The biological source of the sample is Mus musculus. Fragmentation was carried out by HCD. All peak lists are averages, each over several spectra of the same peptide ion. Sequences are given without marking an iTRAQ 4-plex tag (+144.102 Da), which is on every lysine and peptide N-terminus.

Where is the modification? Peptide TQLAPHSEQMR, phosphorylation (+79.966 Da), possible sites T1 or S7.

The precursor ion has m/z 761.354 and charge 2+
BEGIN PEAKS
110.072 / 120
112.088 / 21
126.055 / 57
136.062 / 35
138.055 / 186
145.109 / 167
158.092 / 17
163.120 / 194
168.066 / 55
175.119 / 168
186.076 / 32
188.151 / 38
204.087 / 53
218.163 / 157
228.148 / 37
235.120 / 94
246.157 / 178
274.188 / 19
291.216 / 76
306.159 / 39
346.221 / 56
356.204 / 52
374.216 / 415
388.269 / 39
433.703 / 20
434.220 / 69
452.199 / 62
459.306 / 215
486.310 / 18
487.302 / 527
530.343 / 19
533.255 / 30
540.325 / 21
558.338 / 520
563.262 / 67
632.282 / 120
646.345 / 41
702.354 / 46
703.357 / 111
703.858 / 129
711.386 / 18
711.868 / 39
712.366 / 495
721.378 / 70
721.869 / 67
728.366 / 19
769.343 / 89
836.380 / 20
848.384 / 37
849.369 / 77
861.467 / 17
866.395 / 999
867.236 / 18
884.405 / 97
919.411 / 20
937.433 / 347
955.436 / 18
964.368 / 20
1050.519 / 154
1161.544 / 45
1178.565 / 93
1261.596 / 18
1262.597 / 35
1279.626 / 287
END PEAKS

Agreement with b2 at 374.216, b3 at 487.302 and b4 at 558.338 is found for S7 but not for T1. Position of the modification: S7. Written out: TQLAPHS(ph)EQMR.

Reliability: confident
Annotated peaks: {"110.072": "imm H", "112.088": "imm R-NH3", "145.109": "cleaved tag", "158.092": "y1-NH3", "175.119": "y1", "218.163": "a1", "235.120": "internal PH", "246.157": "b1", "306.159": "y2", "346.221": "a2", "356.204": "b2-H2O", "374.216": "b2", "433.703": "y7-H3PO4++", "434.220": "y3", "459.306": "a3", "487.302": "b3", "530.343": "a4", "540.325": "b4-H2O", "558.338": "b4", "563.262": "y4", "632.282": "y5-H3PO4", "712.366": "precursor-H3PO4++", "769.343": "y6-H3PO4", "861.467": "b7-H3PO4", "866.395": "y7-H3PO4", "937.433": "y8-H3PO4", "964.368": "y7", "1050.519": "y9-H3PO4", "1178.565": "y10-H3PO4"}